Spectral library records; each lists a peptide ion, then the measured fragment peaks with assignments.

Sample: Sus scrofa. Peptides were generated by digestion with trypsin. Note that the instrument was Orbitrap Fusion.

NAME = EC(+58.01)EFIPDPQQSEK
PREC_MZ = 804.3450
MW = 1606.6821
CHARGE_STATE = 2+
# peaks
136.0760(63)
143.0817(21)
147.1135(21) y1
155.7722(17)
171.0762(36)
173.4700(31)
175.1195(26)
201.1238(25)
202.7509(20)
213.0886(26) internal PD
215.1419(19)
226.1182(34) internal PQ
233.1649(23)
244.1663(24)
245.0599(55)
263.0693(35) a2
273.0541(117) b2-H2O
277.1196(76) internal EF
288.2043(19)
291.0655(90) b2
306.0148(21)
310.1043(41)
328.1159(31)
354.1775(41) internal PQQ
368.1065(38)
372.0530(19)
374.1013(20)
393.1088(22)
402.0985(172) b3-H2O
420.1103(193) b3
438.1354(63) internal C(+58.01)EF
438.1996(30) internal PDPQ
481.2345(24)
491.2533(35) y4
509.2351(42)
521.1775(23)
539.1851(61) a4
549.1693(50) b4-H2O
551.2242(29) internal C(+58.01)EFI
566.2602(24) internal PDPQQ
567.1779(100) b4
652.2722(36)
681.3297(27)
684.3317(21)
693.8412(47)
716.3623(699) y6
766.2890(23)
783.3412(25)
792.3267(41)
795.3566(24) p-H2O++
795.8481(26) p-NH3++
831.3922(35) y7
894.4424(37)
928.4430(999) y8
961.4785(29)
1041.5339(123) y9
1042.5233(31)
1060.5432(36)
1132.5060(23)
1133.5179(38)
1188.5795(38) y10
1193.5819(29)
1286.6989(29)
1287.6796(93)
//
Match probability: 99%

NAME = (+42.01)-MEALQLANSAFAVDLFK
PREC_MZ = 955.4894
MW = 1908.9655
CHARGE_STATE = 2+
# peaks
158.3053(86)
167.4685(100)
173.4729(726)
174.0586(138) b1
191.2048(109)
253.5659(97)
303.1017(364) b2
323.7932(145)
374.1399(999) b3
487.2257(525) b4
522.2953(222) y4
541.2290(110)
658.9284(120)
692.4053(156) y6
728.3630(211) b6
840.4635(119)
1111.5911(185) y10
1182.6093(242) y11
1183.6123(308) y11 isotope
1296.7101(152)
//
Match probability: 99%

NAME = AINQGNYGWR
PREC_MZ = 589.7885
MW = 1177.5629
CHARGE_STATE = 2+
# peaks
120.0815(41)
129.1030(91)
132.0775(103)
136.0764(141) imm(Y)
145.0979(36)
157.1346(751) a2
159.0928(51) imm(W)
173.0930(61)
175.1200(162) y1
185.1296(186) b2
192.1031(62)
209.0570(43)
215.1404(170)
226.0837(100)
228.1359(38) internal IN
237.1253(54)
243.1104(149) internal NQ
243.1360(37)
247.1095(41)
286.1787(44)
299.1736(82) b3
308.1632(49)
318.1475(52)
326.1745(63)
361.2008(70) y2
379.2019(52)
397.2113(59)
418.2242(229) y3
431.7050(60)
432.2065(62)
451.1879(42)
471.7010(60)
472.1970(66)
480.2141(159)
480.7115(199)
481.2065(40)
515.2865(108)
537.2752(38)
564.2543(37)
579.2853(203)
581.2872(206) y4
586.3243(63)
646.3524(68)
650.3234(145)
695.3310(206) y5
735.3320(39) y6-NH3
752.3528(999) y6
763.4099(55)
774.4144(37)
817.3602(43)
834.4397(37)
863.3869(153) y7-NH3
871.4898(46)
880.4116(367) y7
890.3975(101)
903.4548(51)
935.4916(78)
959.4187(47)
960.4099(56)
977.4287(229) y8-NH3
994.4547(867) y8
1005.4290(68)
1032.4944(38)
1118.5120(68)
//
Match probability: 99%